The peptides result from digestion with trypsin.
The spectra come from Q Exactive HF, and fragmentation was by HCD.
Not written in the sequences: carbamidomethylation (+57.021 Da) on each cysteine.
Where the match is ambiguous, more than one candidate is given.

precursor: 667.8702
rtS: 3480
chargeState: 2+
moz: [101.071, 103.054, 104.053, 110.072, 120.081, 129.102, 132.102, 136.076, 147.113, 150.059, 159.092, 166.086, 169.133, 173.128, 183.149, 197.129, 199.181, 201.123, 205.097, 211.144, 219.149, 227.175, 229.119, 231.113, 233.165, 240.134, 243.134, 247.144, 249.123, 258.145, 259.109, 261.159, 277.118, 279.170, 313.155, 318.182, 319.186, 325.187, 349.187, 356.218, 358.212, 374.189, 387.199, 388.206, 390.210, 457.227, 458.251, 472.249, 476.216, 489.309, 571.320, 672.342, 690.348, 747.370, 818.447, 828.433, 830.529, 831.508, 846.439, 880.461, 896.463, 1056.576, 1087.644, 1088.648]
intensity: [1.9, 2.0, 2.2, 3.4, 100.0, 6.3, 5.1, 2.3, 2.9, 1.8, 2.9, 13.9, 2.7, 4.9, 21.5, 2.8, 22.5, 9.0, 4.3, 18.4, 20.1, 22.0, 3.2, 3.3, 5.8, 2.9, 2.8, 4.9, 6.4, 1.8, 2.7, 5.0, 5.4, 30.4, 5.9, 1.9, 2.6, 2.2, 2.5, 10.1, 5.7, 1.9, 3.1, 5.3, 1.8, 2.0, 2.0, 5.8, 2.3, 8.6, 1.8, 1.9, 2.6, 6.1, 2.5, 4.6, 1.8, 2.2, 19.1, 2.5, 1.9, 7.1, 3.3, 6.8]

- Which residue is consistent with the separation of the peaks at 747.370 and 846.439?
  The gap equals 99.069 and corresponds to valine (V), which has a residue mass of 99.068.

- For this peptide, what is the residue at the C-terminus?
  Residue: leucine or isoleucine (L/I).

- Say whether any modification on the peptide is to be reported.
  No reportable modification.

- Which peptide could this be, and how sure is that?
  KMTDTIGVPIFL (very high)

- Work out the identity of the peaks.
  132.102: y1, 279.170: y2, 489.309: y4, 476.216: b4, 690.348: b6, 747.370: b7, 374.189: b7(2+), 846.439: b8, 472.249: b9(2+), 1056.576: b10, 261.159: y2-H2O, 672.342: b6-H2O, 828.433: b8-H2O, 818.447: a8, 169.133: internal-VP-CO, 183.149: internal-PI-CO, 197.129: internal-VP, 211.144: internal-PI, 358.212: internal-PIF, 104.053: immonium M, 120.081: immonium F